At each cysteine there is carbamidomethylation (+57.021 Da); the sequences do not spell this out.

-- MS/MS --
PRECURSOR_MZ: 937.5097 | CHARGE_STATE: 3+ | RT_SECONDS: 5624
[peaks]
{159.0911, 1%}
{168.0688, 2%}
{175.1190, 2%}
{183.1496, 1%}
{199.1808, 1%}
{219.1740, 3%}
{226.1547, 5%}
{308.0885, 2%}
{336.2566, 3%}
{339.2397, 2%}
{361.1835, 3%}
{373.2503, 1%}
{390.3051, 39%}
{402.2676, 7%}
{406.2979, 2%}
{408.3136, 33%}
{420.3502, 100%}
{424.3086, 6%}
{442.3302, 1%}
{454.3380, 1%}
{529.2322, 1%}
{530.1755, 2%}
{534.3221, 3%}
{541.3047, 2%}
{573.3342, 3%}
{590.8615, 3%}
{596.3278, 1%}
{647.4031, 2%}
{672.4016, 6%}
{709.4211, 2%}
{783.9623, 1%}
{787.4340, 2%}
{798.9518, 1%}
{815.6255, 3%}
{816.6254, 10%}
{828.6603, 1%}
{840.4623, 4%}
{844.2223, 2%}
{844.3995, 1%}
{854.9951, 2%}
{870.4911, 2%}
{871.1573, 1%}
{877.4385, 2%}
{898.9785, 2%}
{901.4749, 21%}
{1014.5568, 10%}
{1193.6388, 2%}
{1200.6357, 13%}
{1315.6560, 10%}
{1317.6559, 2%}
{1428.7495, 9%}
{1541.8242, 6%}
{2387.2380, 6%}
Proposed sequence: SDPKLQELMKVLIDWINDVLVGER
Match probability: 0.99
Mods: none
Formula: C126H208N32O38S
Mass error: +0.9 ppm
Intensity explained: 27%
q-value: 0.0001
Protein match: Alpha-parvin (PARVA, Q9NVD7)
Protein's organism: Homo sapiens
Precursor neutral mass: 2809.507 Da
Stretches of unproven order: S1-L5, Q6-V11, L20-V21, G22-E23
Marked peaks: immonium W 159.09, y1 175.12, internal PKL 339.24, y3 361.18, internal KVLI 454.34, b5 541.30, y5 573.33, y6 672.40, internal PKLQEL 709.42, y7 787.43, b15²⁺ 898.98, y8 901.47, y9 1014.56, y10 1200.64, y11 1315.66, y12 1428.75, y13 1541.82

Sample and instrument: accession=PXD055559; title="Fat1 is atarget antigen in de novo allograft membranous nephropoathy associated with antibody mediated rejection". In terms of species, the sample is from Homo sapiens. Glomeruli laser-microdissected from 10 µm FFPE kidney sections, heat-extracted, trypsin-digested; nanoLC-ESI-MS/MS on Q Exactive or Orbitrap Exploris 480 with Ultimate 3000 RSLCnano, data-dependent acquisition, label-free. Sample conditions: material: kidney allograft glomeruli (laser-microdissected, FFPE). The digesting enzyme was trypsin.